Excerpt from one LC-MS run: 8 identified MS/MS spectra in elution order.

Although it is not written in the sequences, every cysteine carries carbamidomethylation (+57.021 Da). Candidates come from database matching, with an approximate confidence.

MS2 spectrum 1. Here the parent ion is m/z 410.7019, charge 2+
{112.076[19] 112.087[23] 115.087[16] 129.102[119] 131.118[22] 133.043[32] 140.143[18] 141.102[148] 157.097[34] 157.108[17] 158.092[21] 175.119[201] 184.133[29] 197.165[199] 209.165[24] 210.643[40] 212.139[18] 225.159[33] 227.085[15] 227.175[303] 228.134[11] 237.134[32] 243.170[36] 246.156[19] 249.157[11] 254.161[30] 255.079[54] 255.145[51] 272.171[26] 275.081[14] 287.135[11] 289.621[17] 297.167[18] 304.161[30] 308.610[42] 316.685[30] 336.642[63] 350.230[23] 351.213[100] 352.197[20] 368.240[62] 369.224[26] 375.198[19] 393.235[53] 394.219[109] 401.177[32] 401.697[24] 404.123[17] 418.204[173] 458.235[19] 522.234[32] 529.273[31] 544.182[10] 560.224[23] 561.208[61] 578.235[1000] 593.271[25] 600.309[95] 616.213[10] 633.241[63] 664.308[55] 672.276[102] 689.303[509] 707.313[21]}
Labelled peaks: 112.087 = Imm-R-NH3, 129.102 = a2, 157.097 = b2, 157.108 = y1-H2O, 158.092 = y1-NH3, 175.119 = y1, 228.134 = b3, 246.156 = y2, 375.198 = y3, 401.697 = precursor-H2O 2+, 458.235 = y4-CH4SO, 522.234 = y4, 529.273 = y5-CH4SO, 593.271 = y5, 600.309 = y6-CH4SO, 664.308 = y6
Assignment: GVAAM(ox)EAR, fairly high, 90%
Formula: C32H57N11O12S | Share of listed intensity explained: 16% | Bonds covered: 6 of 7 | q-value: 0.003 | Protein match: Vitellogenin 3 (VTG3, A0A8V0ZF17)

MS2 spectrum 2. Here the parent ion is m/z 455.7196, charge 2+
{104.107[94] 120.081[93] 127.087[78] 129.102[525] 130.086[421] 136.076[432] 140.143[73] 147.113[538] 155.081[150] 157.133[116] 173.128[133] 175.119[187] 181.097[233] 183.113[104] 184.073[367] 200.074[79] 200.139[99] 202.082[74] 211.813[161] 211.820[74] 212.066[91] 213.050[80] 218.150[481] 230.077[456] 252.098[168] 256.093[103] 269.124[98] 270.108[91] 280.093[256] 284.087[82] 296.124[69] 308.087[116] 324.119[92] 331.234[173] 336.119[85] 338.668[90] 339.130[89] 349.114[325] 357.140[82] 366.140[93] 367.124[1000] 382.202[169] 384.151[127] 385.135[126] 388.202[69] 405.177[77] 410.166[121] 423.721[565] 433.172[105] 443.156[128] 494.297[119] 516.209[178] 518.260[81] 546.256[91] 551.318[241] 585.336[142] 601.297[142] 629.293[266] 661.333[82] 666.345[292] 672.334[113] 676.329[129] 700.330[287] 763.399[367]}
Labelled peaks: 129.102 = y1-H2O, 130.086 = y1-NH3, 136.076 = Imm-Y, 147.113 = y1, 181.097 = b2-CH4SO, 200.139 = y2-H2O, 218.150 = y2, 270.108 = int(PN(deam)G), 296.124 = b3-CH4SO, 331.234 = y3, 336.119 = int(N(deam)GY), 382.202 = y7 2+, 423.721 = precursor-CH4SO 2+, 433.172 = int(PN(deam)GY), 494.297 = y4, 516.209 = b5-CH4SO, 546.256 = int(PN(deam)GYL), 551.318 = y5, 629.293 = b6-CH4SO, 666.345 = y6, 700.330 = b7-CH4SO, 763.399 = y7
Assignment: M(ox)PN(deam)GYLAK, high, 99%
Formula: C40H63N9O13S | Share of listed intensity explained: 48% | Bonds covered: 7 of 7 | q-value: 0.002 | Protein match: Vitellogenin-2 (VTG2, P02845)

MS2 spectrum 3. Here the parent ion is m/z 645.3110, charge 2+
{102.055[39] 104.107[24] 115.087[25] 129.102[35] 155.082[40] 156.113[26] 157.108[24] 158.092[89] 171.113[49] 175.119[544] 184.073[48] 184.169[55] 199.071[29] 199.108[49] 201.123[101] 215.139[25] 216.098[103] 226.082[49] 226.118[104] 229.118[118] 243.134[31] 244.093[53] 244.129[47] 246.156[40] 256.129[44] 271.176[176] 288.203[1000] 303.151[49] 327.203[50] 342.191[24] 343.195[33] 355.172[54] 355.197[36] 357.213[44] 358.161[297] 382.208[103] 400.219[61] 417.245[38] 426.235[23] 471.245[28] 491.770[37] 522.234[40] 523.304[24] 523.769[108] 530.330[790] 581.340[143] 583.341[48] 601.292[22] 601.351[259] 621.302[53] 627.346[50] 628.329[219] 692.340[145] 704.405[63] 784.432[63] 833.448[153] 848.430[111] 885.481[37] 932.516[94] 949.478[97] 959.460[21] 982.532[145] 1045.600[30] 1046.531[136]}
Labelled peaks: 102.055 = Imm-E, 157.108 = y1-H2O, 158.092 = y1-NH3, 175.119 = y1, 216.098 = a2, 226.082 = b2-H2O, 244.093 = b2, 246.156 = y2, 256.129 = int(PTG), 327.203 = int(GVAV), 355.197 = int(PTGV), 426.235 = int(PTGVA), 491.770 = y10-CH4SO 2+, 522.234 = y4, 523.769 = y10 2+, 621.302 = y5, 692.340 = y6, 784.432 = y8-CH4SO, 848.430 = y8, 885.481 = y9-CH4SO, 949.478 = y9, 982.532 = y10-CH4SO, 1046.531 = y10
Assignment: NEPTGVAVM(ox)EAR, high, 99%
Formula: C52H88N16O20S | Share of listed intensity explained: 31% | Bonds covered: 8 of 11 | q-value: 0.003

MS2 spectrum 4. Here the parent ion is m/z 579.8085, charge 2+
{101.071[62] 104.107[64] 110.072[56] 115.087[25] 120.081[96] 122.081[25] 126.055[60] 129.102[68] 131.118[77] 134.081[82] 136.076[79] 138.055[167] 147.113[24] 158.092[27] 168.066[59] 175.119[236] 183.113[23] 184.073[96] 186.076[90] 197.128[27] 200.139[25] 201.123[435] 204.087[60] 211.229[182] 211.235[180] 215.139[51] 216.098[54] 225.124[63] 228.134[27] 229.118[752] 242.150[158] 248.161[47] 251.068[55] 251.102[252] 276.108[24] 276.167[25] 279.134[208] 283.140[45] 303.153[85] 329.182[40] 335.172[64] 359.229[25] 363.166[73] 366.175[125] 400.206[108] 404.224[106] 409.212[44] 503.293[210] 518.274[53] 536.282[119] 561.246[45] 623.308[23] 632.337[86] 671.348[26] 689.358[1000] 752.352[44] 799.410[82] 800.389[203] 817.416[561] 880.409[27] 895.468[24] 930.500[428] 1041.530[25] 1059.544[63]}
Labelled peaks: 101.071 = Imm-Q, 158.092 = y1-NH3, 175.119 = y1, 200.139 = int(VQ-CO), 201.123 = a2, 228.134 = int(VQ), 229.118 = b2, 242.150 = int(IQ), 276.167 = y2, 329.182 = int(VQT), 400.206 = y7-H2O 2+, 404.224 = y3, 409.212 = y7 2+, 503.293 = y4, 632.337 = y5, 671.348 = y6-H2O, 689.358 = y6, 799.410 = y7-H2O, 800.389 = y7-NH3, 817.416 = y7, 930.500 = y8, 1041.530 = y9-H2O, 1059.544 = y9
Assignment: VEIQGEVQTR, high, 99%
Formula: C48H83N15O18 | Share of listed intensity explained: 61% | Bonds covered: 9 of 9 | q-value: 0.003

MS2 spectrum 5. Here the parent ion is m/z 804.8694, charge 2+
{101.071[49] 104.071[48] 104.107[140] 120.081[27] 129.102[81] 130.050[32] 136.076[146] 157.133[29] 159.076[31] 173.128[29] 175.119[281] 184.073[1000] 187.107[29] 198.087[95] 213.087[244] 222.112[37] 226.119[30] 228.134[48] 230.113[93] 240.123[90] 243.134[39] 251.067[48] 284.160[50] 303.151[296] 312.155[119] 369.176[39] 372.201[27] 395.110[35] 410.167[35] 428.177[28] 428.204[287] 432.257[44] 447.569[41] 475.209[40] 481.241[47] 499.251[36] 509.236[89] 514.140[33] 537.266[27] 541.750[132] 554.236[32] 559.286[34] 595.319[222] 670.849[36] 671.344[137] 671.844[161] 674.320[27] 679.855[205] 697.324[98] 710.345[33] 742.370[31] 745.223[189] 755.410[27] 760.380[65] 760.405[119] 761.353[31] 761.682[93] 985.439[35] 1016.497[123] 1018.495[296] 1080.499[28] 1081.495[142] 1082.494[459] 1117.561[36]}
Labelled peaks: 101.071 = Imm-Q, 136.076 = Imm-Y, 175.119 = y1, 198.087 = b3-H2O, 312.155 = int(PDV), 410.167 = b5-H2O, 428.177 = b5, 432.257 = y4, 509.236 = b6-H2O, 541.750 = y9 2+, 595.319 = y5, 697.324 = y12 2+, 710.345 = y6, 985.439 = y8, 1018.495 = y9-CH4SO, 1082.494 = y9, 1117.561 = y10-CH4SO
Assignment: GSAPDVPM(ox)QN(deam)YGSLR, high, 98%
Formula: C67H105N19O25S | Share of listed intensity explained: 33% | Bonds covered: 8 of 14 | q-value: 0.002

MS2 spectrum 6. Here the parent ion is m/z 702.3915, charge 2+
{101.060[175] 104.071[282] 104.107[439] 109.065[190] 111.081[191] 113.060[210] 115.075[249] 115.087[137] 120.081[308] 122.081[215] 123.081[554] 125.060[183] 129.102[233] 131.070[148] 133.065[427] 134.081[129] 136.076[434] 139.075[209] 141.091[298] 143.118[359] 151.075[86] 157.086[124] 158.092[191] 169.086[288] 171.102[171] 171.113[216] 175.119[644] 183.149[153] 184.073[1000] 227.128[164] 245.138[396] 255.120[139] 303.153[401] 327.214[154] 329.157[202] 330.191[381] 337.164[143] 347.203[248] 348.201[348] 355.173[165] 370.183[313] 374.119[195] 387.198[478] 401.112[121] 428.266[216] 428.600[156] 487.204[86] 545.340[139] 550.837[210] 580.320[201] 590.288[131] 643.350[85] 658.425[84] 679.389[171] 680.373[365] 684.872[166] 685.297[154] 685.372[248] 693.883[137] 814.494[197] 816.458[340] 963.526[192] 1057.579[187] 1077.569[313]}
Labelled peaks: 120.081 = Imm-F, 143.118 = a2, 158.092 = y1-NH3, 171.113 = b2, 175.119 = y1, 327.214 = b3, 347.203 = y3, 590.288 = y5, 693.883 = precursor-NH3 2+, 814.494 = b7, 816.458 = y7, 963.526 = y8, 1057.579 = b9, 1077.569 = y9
Assignment: GIRNFLINETAR, high, 99%
Formula: C61H102N20O18 | Share of listed intensity explained: 23% | Bonds covered: 7 of 11 | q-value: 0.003

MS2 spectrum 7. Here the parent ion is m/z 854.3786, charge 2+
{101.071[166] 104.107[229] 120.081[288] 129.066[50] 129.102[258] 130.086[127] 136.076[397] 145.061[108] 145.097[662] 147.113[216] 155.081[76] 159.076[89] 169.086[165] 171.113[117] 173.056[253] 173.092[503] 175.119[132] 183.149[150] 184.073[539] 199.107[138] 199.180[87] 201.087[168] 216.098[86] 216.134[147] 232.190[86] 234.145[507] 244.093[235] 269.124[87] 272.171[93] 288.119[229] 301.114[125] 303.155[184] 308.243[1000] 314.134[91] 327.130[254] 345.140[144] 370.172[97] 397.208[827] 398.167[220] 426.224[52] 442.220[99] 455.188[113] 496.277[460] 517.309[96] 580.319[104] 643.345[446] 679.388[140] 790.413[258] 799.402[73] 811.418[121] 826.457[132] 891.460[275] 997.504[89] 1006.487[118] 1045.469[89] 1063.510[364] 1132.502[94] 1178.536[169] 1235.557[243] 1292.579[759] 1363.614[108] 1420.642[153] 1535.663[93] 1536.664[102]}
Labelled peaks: 101.071 = int(GA-CO), 120.081 = Imm-F, 129.066 = int(GA), 129.102 = y1-H2O, 130.086 = y1-NH3, 136.076 = Imm-Y, 145.061 = int(N(deam)G-CO), 145.097 = a2, 147.113 = y1, 155.081 = b2-H2O, 173.056 = int(N(deam)G), 173.092 = b2, 216.134 = y2-H2O, 234.145 = y2, 244.093 = int(AN(deam)G), 288.119 = b3, 301.114 = int(N(deam)GAG), 327.130 = b4-H2O, 345.140 = b4, 397.208 = y3, 398.167 = b5-H2O, 455.188 = b6-H2O, 496.277 = y4, 643.345 = y5, 790.413 = y6, 891.460 = y7, 1006.487 = y8, 1063.510 = y9, 1178.536 = y10, 1235.557 = y11, 1292.579 = y12, 1363.614 = y13, 1420.642 = y14, 1535.663 = y15, 1536.664 = y15 isotope
Assignment: TAN(deam)GAGGDGDTFFVYSK, high, 99%
Formula: C75H106N18O28 | Share of listed intensity explained: 67% | Bonds covered: 15 of 16 | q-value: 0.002

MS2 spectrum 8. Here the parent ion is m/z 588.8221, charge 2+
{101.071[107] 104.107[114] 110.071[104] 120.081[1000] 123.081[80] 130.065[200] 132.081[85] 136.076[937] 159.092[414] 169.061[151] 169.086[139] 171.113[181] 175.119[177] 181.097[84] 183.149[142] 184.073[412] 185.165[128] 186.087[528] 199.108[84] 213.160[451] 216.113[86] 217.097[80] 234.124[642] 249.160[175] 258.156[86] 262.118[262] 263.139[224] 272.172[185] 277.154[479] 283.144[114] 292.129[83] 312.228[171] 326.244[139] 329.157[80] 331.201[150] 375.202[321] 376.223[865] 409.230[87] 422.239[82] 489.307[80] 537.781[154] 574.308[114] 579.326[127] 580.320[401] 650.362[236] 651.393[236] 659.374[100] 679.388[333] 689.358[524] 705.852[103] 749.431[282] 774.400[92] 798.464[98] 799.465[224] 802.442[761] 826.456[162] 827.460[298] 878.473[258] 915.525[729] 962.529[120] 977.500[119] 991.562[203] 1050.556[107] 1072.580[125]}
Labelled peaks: 101.071 = Imm-Q, 120.081 = Imm-F, 169.061 = b2-NH3, 175.119 = y1, 186.087 = b2, 579.326 = y5, 650.362 = y6, 749.431 = y7, 878.473 = y8, 991.562 = y9
Assignment: GQLEVASVFAR, high, 99%
Formula: C52H85N15O16 | Share of listed intensity explained: 19% | Bonds covered: 6 of 10 | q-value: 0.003 | Protein match: Apolipoprotein B (APOB, A0A8V0XV56)

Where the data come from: A palaeoproteomic workflow was tested on laboratory paint reconstructions (mock-ups with egg or animal glue binders and various pigments, sampled as large and small samples) and then applied to micro-samples from a 15th-century panel painting to identify proteinaceous binders and their species of origin. This run is the large sample from paint mock-up C. Recorded for this sample: material: paint reconstruction (mock-up). Cleaved with trypsin. Fragmentation mode: HCD.